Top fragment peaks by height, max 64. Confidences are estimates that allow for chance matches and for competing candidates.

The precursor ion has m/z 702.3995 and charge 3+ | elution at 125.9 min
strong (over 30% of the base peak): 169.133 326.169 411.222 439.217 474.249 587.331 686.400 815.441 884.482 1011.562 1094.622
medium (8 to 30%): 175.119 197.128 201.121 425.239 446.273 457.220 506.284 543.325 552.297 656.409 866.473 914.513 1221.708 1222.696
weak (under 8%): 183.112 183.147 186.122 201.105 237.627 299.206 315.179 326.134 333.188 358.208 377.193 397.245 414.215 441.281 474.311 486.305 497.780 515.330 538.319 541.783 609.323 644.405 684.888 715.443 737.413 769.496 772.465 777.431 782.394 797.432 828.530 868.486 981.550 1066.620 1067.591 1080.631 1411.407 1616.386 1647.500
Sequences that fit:
#1 [-17.0265]-QVDILGKFPLPVEVIPMAR (prob. 99%)
PTMs: cyclisation to pyroglutamate on the N-terminus | Formula: C99H161N23O25S | Monoisotopic mass: 2104.1755 Da | Error: +0.6 ppm | Intensity explained: 86% | Cleavages seen: 14 of 18 | From protein: Ribose-5-phosphate isomerase A (rpiA, P0A7Z2) | Protein positions: 122-140 | Taxon: Escherichia coli | Neutral mass: 2104.177 Da
Peaks accounted for: 169.133 [int(PV-CO)], 175.119 [y(1)], 183.112 [a(2)], 186.122 [int(GK)], 197.128 [int(PV)], 237.627 [y(4)^2], 299.206 [int(LGK)], 326.134 [b(3)], 326.169 [int(PVE)], 358.208 [int(FPL)], 377.193 [y(3)], 411.222 [a(4)], 425.239 [int(PVEV)], 439.217 [b(4)], 446.273 [int(LGKF)], 457.220 [y(4)-NH3], 474.249 [y(4)], 486.305 [int(KFPL)], 506.284 [y(9)^2], 538.319 [int(PVEVI)], 552.297 [b(5)], 587.331 [y(5)], 609.323 [b(6)], 684.888 [y(12)^2], 686.400 [y(6)], 737.413 [b(7)], 797.432 [y(7)-H2O], 815.441 [y(7)], 866.473 [b(8)-H2O], 884.482 [b(8)], 914.513 [y(8)], 1011.562 [y(9)], 1066.620 [a(10)], 1094.622 [b(10)], 1221.708 [y(11)]

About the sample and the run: The study's record names Escherichia coli and Bacillus subtilis subsp. subtilis 6051-HGW. The sample: strain: K12; material: cells; medium: M9 minimal medium with glucose; treatment: glucose-2-13C labeling; dose: 0% 13C2 glucose (natural abundance). Protease: trypsin. Precursors were fragmented using HCD; instrument: Q Exactive Plus.